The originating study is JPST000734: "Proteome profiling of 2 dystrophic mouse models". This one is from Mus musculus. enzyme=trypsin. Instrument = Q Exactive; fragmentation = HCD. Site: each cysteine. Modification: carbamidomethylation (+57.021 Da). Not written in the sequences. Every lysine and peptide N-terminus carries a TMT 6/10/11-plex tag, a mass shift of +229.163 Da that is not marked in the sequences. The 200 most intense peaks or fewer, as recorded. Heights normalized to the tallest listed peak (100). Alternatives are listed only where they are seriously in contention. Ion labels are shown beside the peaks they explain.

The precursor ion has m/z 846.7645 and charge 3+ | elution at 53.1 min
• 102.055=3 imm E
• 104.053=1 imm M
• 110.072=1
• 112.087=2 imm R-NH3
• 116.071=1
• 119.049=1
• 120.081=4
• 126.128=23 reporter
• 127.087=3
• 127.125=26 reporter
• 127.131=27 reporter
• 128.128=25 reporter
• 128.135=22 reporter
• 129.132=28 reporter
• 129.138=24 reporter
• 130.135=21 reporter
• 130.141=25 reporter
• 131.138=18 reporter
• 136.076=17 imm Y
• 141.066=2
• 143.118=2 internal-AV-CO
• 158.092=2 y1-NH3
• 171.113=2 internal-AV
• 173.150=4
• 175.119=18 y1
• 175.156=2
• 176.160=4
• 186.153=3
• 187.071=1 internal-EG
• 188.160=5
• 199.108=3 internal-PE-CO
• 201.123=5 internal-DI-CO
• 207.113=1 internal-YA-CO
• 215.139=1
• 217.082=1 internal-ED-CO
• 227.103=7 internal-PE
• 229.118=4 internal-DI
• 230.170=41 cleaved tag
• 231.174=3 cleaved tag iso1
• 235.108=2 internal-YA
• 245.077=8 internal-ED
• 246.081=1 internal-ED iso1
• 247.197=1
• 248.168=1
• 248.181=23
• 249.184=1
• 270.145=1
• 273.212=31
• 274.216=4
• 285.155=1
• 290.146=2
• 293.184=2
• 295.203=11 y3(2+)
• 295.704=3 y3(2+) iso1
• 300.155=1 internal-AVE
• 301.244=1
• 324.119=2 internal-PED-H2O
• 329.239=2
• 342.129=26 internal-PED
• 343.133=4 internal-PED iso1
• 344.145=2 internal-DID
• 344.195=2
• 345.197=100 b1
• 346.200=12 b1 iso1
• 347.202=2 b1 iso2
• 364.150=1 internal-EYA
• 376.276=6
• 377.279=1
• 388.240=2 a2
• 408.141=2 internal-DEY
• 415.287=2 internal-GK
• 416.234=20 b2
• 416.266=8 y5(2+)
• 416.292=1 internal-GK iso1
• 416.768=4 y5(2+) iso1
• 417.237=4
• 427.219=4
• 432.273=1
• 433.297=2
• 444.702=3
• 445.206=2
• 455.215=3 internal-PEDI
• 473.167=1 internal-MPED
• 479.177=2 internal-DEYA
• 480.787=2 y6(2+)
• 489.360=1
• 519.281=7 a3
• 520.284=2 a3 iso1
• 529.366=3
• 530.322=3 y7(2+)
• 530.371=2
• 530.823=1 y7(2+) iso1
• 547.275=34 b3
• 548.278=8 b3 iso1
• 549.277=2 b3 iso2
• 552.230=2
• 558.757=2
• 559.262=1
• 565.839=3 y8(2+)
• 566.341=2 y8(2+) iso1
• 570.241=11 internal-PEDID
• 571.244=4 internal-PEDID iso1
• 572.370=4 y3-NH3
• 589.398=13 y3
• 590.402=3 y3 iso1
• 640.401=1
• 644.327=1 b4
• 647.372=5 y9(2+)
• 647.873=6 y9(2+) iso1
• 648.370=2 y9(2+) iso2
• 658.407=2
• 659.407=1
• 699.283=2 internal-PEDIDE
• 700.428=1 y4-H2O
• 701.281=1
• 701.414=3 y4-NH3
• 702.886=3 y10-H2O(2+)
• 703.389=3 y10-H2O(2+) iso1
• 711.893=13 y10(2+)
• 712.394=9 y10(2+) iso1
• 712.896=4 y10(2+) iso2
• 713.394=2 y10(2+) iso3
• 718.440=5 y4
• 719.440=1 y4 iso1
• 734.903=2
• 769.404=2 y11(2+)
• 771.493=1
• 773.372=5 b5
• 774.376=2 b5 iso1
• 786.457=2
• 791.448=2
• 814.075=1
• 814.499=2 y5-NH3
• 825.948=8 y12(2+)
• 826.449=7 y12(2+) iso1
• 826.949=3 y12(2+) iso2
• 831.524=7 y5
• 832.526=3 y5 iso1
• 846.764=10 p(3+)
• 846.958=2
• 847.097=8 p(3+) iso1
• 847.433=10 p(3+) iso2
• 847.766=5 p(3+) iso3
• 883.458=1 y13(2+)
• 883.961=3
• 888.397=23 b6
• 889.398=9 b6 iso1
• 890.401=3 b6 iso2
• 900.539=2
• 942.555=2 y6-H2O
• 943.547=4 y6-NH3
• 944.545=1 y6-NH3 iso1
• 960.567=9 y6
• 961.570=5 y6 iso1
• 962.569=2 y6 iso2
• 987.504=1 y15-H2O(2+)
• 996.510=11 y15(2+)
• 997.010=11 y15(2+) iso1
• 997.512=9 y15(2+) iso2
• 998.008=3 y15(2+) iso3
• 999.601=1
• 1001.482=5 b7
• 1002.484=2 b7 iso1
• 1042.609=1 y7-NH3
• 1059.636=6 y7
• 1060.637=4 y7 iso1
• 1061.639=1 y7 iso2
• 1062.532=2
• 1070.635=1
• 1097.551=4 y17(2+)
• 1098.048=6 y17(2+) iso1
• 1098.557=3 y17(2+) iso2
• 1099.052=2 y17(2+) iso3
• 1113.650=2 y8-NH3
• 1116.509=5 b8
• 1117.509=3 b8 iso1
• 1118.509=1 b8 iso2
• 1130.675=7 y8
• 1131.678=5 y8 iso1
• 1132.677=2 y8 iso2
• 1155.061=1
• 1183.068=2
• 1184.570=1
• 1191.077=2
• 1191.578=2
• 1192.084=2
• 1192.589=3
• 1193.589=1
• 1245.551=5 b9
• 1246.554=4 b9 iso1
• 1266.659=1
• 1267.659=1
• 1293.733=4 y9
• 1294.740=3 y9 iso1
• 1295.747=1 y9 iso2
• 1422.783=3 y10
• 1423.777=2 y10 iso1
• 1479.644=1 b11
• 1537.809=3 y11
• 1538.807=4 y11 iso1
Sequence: N(+0.98)AMPEDIDEYAVEIEGKR (prob. 99%)
Modified residues: deamidation on N1 | Formula: C104[13C]8H178N24[15N]2O38S | Calculated monoisotopic mass: 2537.2725 Da | Precursor mass error: -0.3 ppm | Share of listed intensity explained: 85% | Backbone bonds with an ion: 16 of 17 | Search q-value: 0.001 | Source protein: Titin (Ttn, A2ASS6)